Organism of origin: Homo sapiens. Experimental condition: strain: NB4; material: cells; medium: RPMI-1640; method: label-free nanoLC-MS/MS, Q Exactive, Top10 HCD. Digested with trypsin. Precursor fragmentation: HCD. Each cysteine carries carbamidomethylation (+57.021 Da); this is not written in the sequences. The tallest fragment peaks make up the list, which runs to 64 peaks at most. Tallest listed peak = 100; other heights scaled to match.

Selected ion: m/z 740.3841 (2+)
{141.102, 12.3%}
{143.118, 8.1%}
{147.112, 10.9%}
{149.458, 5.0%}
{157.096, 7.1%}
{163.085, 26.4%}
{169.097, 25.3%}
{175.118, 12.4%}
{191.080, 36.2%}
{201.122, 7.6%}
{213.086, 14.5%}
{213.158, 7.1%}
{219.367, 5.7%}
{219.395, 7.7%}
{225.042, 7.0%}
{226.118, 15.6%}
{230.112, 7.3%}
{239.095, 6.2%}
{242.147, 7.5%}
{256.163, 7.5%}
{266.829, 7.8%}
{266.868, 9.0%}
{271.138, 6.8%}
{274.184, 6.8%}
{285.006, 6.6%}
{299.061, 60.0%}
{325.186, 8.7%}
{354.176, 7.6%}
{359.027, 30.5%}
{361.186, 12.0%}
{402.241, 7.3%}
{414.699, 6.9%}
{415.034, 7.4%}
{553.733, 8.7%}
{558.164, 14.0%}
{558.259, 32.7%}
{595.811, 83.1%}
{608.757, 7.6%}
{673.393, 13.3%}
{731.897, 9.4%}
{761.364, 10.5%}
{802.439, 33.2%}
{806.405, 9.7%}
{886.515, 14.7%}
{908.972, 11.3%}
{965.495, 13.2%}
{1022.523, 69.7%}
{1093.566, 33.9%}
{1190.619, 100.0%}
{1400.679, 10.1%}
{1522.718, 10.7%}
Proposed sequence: (carb)-FVPAGYESALQVR 0.99
Mods: carbamylation on the N-terminus
Elemental formula: C67H102N18O20
Calculated mass: 1478.7518 Da
Precursor error: +1.3 ppm
Cleavages seen: 10 of 12
Taxon: Homo sapiens
Neutral mass: 1478.754 Da
Residues the ladder does not order: S8-L10
Assignments: {"internal PA-CO": 141.10, "a1": 163.09, "internal PA": 169.10, "y1": 175.12, "b1": 191.08, "internal PAG": 226.12, "internal LQ": 242.15, "y2": 274.18, "internal VPAG": 325.19, "y3": 402.24, "y11++": 595.81, "y6": 673.39, "y7": 802.44, "y8": 965.50, "y9": 1022.52, "y10": 1093.57, "y11": 1190.62}